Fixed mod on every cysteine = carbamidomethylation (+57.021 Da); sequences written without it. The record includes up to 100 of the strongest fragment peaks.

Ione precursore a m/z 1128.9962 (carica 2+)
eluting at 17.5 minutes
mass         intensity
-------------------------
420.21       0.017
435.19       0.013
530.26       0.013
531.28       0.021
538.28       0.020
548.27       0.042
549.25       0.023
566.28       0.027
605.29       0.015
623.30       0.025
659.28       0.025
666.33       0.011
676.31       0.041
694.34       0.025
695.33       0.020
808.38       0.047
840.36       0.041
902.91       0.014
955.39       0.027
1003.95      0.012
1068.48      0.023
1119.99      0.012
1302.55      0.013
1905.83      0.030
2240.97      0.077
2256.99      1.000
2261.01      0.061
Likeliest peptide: YSTTLGANFSM[+15.9949]IDYQEDSAK
Confidence: 0.99
Molecular formula: C97H145N23O37S | Monoisotopic mass: 2255.9892 Da | Precursor mass error: -5.0 ppm | Matched intensity: 83% | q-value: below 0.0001 | Neutral mass: 2255.978 Da
Ions assigned: 420.21 -> y4 | 549.25 -> y5 +E | 840.36 -> y7 +YQ | 955.39 -> y8 +D | 1068.48 -> y9 +I | 1302.55 -> y11 +SM[+15.9949] | 902.91 -> y16++ | 1905.83 -> y17 +T | 1003.95 -> y18++ +T | 566.28 -> b5 | 623.30 -> b6 +G | 694.34 -> b7 +A | 808.38 -> b8 +N | 435.19 -> b4-H2O | 548.27 -> b5-H2O | 605.29 -> b6-H2O | 1119.99 -> prec-H2O++ | 2256.99 -> prec

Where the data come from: Source organism: Akkermansia muciniphila ATCC BAA-835. Sample conditions: strain: ATCC BAA-835; treatment: monoculture; medium: BHI base medium; material: cell pellet; time: 24 h. The protease here was trypsin. Spectra from timsTOF Pro.